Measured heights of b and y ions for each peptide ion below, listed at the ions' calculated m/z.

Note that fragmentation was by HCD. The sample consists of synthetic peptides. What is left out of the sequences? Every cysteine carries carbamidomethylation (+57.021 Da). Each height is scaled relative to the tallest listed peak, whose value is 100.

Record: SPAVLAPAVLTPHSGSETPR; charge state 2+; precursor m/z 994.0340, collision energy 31
175.1190 2 y(1)
185.0921 3 b(2)
256.1292 23 b(3)
355.1976 22 b(4)
468.2816 18 b(5)
539.3188 13 b(6)
724.8782 11 y(14)^2
760.3968 7 y(15)^2
967.4592 25 y(9)
1068.5068 13 y(10)
1181.5909 14 y(11)
1280.6593 3 y(12)
1351.6964 3 y(13)
1448.7493 100 y(14)
1519.7864 25 y(15)
1632.8704 14 y(16)

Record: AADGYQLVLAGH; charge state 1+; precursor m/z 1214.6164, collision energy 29
156.0768 24 y(1)
213.0982 29 y(2)
258.1085 3 b(3)
284.1353 35 y(3)
315.1299 6 b(4)
397.2194 100 y(4)
478.1932 19 b(5)
496.2878 61 y(5)
606.2518 46 b(6)
609.3719 38 y(6)
719.3359 99 b(7)
737.4304 11 y(7)
818.4043 89 b(8)
900.4938 4 y(8)
931.4883 47 b(9)
957.5153 27 y(9)
1002.5255 27 b(10)
1059.5470 15 b(11)
1072.5422 11 y(10)

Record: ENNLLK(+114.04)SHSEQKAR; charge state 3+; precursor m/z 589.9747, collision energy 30
175.1190 3 y(1)
244.0928 8 b(2)
246.1561 2 y(2)
358.1357 7 b(3)
359.6957 2 y(6)^2
374.2510 2 y(3)
428.2252 5 y(7)^2
471.2198 1 b(4)
471.7412 26 y(8)^2
502.3096 4 y(4)
569.2860 2 b(9)^2
584.3038 33 b(5)
592.8102 59 y(9)^2
631.3522 3 y(5)
649.3522 100 y(10)^2
705.8942 33 y(11)^2
718.3842 12 y(6)
762.9157 35 y(12)^2
819.9371 5 y(13)^2
826.4418 3 b(6)
855.4431 6 y(7)
942.4752 11 y(8)

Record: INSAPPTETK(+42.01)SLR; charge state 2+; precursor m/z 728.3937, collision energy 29
228.1343 9 b(2)
315.1663 8 b(3)
386.2034 3 b(4)
487.2693 5 y(8)^2
535.7957 100 y(9)^2
571.3142 1 y(10)^2
646.3882 2 y(5)
775.4308 1 y(6)
876.4785 2 y(7)
973.5313 12 y(8)
1070.5841 64 y(9)
1141.6212 4 y(10)
1228.6532 8 y(11)

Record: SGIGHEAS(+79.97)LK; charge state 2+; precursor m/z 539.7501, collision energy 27
145.0608 17 b(2)
147.1128 100 y(1)
258.1448 34 b(3)
260.1969 65 y(2)
315.1663 29 b(4)
382.6706 17 y(6)^2
411.1813 50 y(7)^2
427.1952 9 y(3)
452.2252 70 b(5)
467.7233 36 y(8)^2
496.2341 24 y(9)^2
498.2323 10 y(4)
581.2678 52 b(6)
627.2750 19 y(5)
652.3049 25 b(7)
764.3339 27 y(6)
821.3553 89 y(7)

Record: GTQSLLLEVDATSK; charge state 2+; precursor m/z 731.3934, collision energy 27
147.1128 3 y(1)
159.0764 3 b(2)
234.1448 5 y(2)
287.1350 5 b(3)
335.1925 7 y(3)
374.1670 11 b(4)
406.2296 10 y(4)
487.2511 12 b(5)
488.2715 1 y(9)^2
521.2566 17 y(5)
600.3351 9 b(6)
620.3250 21 y(6)
652.3588 4 y(12)^2
713.4192 5 b(7)
749.3676 51 y(7)
842.4618 2 b(8)
862.4517 84 y(8)
975.5357 100 y(9)
1088.6198 23 y(10)
1175.6519 34 y(11)
1303.7103 2 y(12)

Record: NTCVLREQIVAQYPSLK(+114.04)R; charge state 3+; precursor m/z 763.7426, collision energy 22
175.1190 3 y(1)
216.0979 4 b(2)
357.7165 18 y(5)^2
376.1285 2 b(3)
417.2568 2 y(2)
439.2481 9 y(6)^2
475.1969 2 b(4)
501.2453 17 b(8)^2
503.2774 3 y(7)^2
538.7960 6 y(8)^2
557.7873 30 b(9)^2
588.3302 5 y(9)^2
607.3215 25 b(10)^2
617.3729 4 y(4)
642.8401 20 b(11)^2
706.8694 28 b(12)^2
714.4257 100 y(5)
744.3821 2 b(6)
788.4011 25 b(13)^2
851.4734 3 y(13)^2
873.4247 2 b(7)
877.4890 29 y(6)
908.0154 5 y(14)^2
957.5496 4 y(15)^2
1001.4833 10 b(8)
1005.5476 18 y(7)
1037.5649 7 y(16)^2
1058.0544 1 b(17)^2
1076.5847 21 y(8)
1114.5674 15 b(9)
1175.6531 7 y(9)
1213.6357 11 b(10)
1284.6729 9 b(11)
1288.7372 1 y(10)
1412.7314 5 b(12)
1575.7948 4 b(13)

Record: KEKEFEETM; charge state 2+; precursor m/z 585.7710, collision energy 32
150.0583 100 y(1)
251.1060 95 y(2)
258.1448 12 b(2)
386.2398 11 b(3)
396.2003 3 b(6)^2
460.7216 15 b(7)^2
511.2455 24 b(8)^2
515.2824 12 b(4)
662.3508 14 b(5)
791.3934 25 b(6)
913.3972 6 y(7)
920.4360 51 b(7)
1021.4836 20 b(8)
1042.4397 7 y(8)

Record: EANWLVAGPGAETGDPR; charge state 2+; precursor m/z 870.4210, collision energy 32
175.1190 2 y(1)
272.1717 100 y(2)
315.1299 12 b(3)
501.2092 8 b(4)
545.2678 3 y(5)
614.2933 8 b(5)
674.3104 2 y(6)
713.3617 4 b(6)
784.3988 2 b(7)
841.4203 1 b(8)
899.4218 17 y(9)
956.4432 32 y(10)
1027.4803 34 y(11)
1126.5487 22 y(12)
1239.6328 8 y(13)

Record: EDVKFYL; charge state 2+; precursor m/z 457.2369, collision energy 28
132.1019 100 y(1)
245.0768 9 b(2)
295.1652 14 y(2)
391.6896 4 b(6)^2
442.2336 5 y(3)
570.3286 21 y(4)
669.3970 15 y(5)
782.3719 34 b(6)
784.4240 5 y(6)

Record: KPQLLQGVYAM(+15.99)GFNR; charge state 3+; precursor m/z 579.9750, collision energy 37
175.1190 21 y(1)
226.1550 11 b(2)
289.1619 12 y(2)
290.6945 3 b(5)^2
320.6472 8 y(5)^2
354.2136 9 b(3)
354.7238 5 b(6)^2
356.1658 4 y(6)^2
383.2345 12 b(7)^2
436.2303 12 y(3)
437.6974 4 y(7)^2
467.2976 26 b(4)
493.2518 100 y(4)
580.3817 38 b(5)
640.2872 53 y(5)
708.4403 17 b(6)
711.3243 50 y(6)
765.4617 92 b(7)
864.5302 54 b(8)
874.3876 39 y(7)
1027.5935 8 b(9)
1030.4774 4 y(9)
1098.6306 3 b(10)

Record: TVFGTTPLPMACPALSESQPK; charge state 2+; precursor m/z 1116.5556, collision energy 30
201.1234 24 b(2)
244.1656 25 y(2)
348.1918 3 b(3)
405.2133 8 b(4)
459.2562 13 y(4)
506.2609 4 b(5)
588.2988 7 y(5)
607.3086 4 b(6)
675.3308 25 y(6)
708.3365 59 y(13)^2
764.8785 3 y(14)^2
788.4149 9 y(7)
813.4049 11 y(15)^2
817.4454 3 b(8)
863.9288 7 y(16)^2
956.5048 61 y(9)
1116.5354 60 y(10)
1187.5725 16 y(11)
1318.6130 4 y(12)
1415.6658 100 y(13)
1528.7498 4 y(14)
1625.8026 63 y(15)
1726.8502 3 y(16)

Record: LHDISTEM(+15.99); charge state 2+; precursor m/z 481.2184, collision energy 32
166.0532 100 y(1)
251.1503 36 b(2)
295.0958 4 y(2)
366.1772 55 b(3)
479.2613 18 b(4)
566.2933 4 b(5)
667.3409 4 b(6)
796.3835 5 b(7)